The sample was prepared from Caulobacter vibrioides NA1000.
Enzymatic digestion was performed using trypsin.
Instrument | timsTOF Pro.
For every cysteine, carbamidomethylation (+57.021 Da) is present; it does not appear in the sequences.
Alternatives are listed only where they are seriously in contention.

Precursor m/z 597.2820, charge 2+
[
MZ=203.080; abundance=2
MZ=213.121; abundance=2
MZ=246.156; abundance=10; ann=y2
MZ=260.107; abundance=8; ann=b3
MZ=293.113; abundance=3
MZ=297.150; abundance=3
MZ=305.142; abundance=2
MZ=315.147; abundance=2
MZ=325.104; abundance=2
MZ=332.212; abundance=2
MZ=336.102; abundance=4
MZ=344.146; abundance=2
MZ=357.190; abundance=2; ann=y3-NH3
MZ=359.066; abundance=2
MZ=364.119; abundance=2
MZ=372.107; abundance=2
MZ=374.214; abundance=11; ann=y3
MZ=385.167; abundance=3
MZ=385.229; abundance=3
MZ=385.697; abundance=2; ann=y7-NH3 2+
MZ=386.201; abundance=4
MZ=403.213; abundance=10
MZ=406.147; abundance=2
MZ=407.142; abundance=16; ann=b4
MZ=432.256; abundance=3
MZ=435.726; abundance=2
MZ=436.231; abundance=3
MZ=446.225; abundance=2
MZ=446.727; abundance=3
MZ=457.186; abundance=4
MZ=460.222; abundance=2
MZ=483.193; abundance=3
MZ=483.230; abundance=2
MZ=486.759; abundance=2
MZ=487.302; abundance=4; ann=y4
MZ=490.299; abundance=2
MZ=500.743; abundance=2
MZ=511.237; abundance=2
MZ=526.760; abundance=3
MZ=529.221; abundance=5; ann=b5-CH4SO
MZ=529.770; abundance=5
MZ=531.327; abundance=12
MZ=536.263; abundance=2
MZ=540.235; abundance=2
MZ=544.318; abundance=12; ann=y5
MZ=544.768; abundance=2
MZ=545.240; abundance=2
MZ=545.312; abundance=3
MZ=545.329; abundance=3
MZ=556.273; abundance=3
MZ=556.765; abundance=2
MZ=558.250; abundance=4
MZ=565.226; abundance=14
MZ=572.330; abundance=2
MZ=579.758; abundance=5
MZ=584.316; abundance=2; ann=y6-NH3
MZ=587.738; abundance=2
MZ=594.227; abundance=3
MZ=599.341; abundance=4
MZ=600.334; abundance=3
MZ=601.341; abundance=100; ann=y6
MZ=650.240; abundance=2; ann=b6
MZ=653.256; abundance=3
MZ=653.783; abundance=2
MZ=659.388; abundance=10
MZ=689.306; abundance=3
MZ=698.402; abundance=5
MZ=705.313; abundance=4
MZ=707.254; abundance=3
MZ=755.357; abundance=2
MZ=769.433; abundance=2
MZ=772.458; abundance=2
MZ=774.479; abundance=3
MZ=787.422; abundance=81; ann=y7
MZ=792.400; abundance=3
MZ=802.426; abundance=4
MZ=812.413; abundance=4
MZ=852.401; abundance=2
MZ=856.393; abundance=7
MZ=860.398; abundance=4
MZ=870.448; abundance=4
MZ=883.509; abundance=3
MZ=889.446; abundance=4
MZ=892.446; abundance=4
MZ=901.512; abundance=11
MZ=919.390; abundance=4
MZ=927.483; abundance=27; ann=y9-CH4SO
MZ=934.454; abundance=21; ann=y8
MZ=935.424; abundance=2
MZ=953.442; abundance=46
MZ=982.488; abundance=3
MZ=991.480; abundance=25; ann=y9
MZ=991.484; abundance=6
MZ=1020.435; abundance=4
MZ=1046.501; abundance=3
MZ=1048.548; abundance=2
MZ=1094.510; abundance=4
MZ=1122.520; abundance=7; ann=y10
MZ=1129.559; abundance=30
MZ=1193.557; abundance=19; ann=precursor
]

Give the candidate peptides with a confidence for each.
AMGM[Oxidation]WGGLQAR
Assignment confidence: 99%
Next best: -

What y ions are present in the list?
y2, y3, y4, y5, y6, y7, y8, y9 and y10.

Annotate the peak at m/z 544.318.
m/z 544.318 = y5; the last 5 residues (GLQAR), charge 1+.

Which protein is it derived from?
Type I protein secretion ATP-binding protein RsaD (rsaD, A0A0H3C5F7), residues 208 to 218.

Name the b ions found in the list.
b3, b4 and b6.